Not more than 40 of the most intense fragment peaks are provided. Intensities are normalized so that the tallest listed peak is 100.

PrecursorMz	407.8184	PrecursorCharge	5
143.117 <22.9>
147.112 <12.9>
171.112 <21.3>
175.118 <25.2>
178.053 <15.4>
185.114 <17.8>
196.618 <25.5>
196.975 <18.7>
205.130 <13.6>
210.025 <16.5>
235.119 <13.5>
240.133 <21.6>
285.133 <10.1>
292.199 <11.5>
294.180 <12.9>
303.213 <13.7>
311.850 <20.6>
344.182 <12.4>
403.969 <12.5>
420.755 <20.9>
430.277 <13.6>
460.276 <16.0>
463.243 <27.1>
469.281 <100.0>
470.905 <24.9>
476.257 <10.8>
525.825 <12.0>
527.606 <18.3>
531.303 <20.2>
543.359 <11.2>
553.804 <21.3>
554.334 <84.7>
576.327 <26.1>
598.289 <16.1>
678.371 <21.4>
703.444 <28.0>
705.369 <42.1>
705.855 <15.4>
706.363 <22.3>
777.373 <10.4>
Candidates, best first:
#1 KQPTGLSKEDFVEIC[Carbamidomethyl]KR	99%
Calculated monoisotopic mass: 2034.0568 Da | Intensity explained: 31% | Protein match: Multiple myeloma tumor-associated protein 2 homolog (Mmtag2, Q99LX5) | Stretches of unproven order: K1-T4, G5-L6, S7-K8, E9-D10, F11-V12
Fragment assignments:
y1	175.118
b2-NH3	240.133
y2	303.213
y5-H2O++	344.182
y3	463.243
y11+++	470.905
y7++	476.257
y13+++	527.606
y4	576.327
y9++	598.289
y5	705.369
y11++	705.855
y11++ 13C	706.363

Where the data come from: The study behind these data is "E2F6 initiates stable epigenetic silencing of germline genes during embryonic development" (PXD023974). The material is from Mus musculus. Experimental condition: strain: E14TG2a embryonic stem cells; material: nuclear extract; genotype: 3xHA-E2F6 expressing; treatment: anti-HA immunoprecipitation. The instrument was Q Exactive Plus.